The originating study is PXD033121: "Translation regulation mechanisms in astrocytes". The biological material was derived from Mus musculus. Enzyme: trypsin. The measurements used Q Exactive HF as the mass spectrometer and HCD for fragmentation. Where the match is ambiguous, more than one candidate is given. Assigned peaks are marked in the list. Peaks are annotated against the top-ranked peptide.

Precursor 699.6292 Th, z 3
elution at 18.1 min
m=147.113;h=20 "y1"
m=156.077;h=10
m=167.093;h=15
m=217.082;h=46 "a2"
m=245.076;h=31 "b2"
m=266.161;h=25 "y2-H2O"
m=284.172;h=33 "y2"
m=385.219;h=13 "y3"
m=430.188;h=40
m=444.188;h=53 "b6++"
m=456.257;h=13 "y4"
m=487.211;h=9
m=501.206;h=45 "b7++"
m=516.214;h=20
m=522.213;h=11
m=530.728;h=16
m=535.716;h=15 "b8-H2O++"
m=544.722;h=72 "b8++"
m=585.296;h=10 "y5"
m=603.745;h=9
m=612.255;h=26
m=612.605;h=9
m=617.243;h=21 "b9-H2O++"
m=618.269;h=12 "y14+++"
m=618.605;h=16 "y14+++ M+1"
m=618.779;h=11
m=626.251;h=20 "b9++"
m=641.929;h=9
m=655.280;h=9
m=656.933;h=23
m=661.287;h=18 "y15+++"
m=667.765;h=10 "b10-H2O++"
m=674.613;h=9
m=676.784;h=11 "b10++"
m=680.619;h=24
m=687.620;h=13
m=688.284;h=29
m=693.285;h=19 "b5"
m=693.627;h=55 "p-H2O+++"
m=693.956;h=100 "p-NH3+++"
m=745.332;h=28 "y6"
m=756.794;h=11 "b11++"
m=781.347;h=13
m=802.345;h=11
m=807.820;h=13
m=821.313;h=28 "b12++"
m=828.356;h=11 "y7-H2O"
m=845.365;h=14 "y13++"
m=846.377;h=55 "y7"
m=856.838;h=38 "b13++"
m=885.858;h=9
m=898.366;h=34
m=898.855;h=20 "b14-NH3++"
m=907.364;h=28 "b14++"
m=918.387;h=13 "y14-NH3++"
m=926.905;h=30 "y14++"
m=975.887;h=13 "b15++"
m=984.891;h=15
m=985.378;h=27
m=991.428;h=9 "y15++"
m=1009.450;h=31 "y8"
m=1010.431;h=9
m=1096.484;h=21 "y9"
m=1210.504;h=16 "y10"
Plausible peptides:
  DEYERH(cam)NSYTC(cam)EATHK 70%
  DEYE(cam)RHNSYTC(cam)EATHK 20%
The fragments leave the site open.
Measured neutral mass: 2095.866 Da